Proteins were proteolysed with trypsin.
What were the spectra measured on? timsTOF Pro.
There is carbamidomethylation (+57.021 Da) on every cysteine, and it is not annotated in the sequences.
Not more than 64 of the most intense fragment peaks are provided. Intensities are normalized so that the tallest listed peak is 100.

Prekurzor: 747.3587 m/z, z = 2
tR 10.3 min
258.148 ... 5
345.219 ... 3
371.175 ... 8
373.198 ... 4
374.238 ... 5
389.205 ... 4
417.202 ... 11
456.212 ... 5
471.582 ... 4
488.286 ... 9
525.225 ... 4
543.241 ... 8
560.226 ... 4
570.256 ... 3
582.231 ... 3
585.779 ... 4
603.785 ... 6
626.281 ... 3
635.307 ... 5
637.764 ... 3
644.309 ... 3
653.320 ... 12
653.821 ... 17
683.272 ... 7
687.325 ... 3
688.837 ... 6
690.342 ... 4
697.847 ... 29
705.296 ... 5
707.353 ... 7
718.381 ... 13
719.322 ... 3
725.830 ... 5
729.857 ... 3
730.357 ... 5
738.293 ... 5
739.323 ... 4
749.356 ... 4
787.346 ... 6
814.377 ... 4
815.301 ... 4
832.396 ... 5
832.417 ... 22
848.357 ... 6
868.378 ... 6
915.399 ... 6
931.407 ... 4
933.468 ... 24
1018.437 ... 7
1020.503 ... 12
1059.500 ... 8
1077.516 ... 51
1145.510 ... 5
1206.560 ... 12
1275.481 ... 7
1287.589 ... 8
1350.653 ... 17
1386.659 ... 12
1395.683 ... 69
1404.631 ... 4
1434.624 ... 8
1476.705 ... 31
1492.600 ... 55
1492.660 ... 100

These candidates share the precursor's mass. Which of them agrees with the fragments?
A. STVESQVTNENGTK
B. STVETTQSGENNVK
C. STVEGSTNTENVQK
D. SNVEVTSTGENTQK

(C)
Count the b and y ions that match: 6 for A, 5 for B, 11 for C and 0 for D.

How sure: very high
Interpreted peaks: 374.238 [y3], 488.286 [y4], 718.381 [y6], 832.417 [y7], 933.468 [y8], 1020.503 [y9], 1077.516 [y10], 1206.560 [y11], 603.785 [y11++], 653.320 [y12++], 417.202 [b4], 258.148 [y2-NH3], 1059.500 [y10-H2O], 644.309 [y12-H2O++], 456.212 [b5-H2O], 543.241 [b6-H2O], 389.205 [a4], 653.821 [y12++ 13C]